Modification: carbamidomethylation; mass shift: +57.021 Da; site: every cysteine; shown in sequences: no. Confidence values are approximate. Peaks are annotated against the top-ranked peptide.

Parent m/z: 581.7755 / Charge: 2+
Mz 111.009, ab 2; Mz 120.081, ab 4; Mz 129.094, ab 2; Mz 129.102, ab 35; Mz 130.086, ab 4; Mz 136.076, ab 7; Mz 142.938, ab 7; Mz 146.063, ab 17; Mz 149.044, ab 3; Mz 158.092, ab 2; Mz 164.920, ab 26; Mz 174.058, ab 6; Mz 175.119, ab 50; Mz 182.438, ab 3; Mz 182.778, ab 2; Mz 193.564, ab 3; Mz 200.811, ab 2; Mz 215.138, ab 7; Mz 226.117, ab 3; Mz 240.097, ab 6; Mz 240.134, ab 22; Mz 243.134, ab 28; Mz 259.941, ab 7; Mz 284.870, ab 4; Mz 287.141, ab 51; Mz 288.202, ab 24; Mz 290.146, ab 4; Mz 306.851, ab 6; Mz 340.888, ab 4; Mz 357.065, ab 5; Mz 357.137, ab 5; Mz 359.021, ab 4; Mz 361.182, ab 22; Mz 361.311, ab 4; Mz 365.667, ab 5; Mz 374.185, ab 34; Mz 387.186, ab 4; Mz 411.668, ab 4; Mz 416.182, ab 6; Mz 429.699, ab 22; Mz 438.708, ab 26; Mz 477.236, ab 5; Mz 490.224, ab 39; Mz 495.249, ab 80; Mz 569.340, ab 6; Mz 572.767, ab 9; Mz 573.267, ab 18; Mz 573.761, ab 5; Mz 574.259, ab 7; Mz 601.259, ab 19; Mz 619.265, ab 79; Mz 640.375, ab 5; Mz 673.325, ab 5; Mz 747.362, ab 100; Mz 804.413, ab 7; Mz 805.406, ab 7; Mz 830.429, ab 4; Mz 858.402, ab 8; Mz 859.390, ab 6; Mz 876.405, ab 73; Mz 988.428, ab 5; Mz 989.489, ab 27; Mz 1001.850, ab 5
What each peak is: 175.119 y1 +R; 290.146 y2 +D; 361.182 y3 +A; 490.224 y4 +E; 619.265 y5 +E; 747.362 y6 +K; 374.185 y6++; 876.405 y7 +E; 438.708 y7++; 989.489 y8 +L; 495.249 y8++; 174.058 b1 +[Acetyl]-M; 287.141 b2 +L; 416.182 b3 +E; 673.325 b5 +KE; 988.428 b8 +EAD; 158.092 y1-NH3; 601.259 y5-H2O; 365.667 y6-NH3++; 858.402 y7-H2O; 429.699 y7-H2O++; 146.063 a1; 572.767 p-H2O++; 573.267 p-NH3++; 215.138 int. LE-CO; 243.134 int. LE; 387.186 int. EKE
Proposed sequence: [Acetyl]-MLEKEEADR (0.99)
Chemical formula: C47H79N13O19S; Precursor mass error: +2.5 ppm; Explained intensity: 74%; Species: Homo sapiens; Precursor neutral mass: 1161.536 Da; Stretches of unproven order: none

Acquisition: Derived from Homo sapiens. Precursor fragmentation: HCD.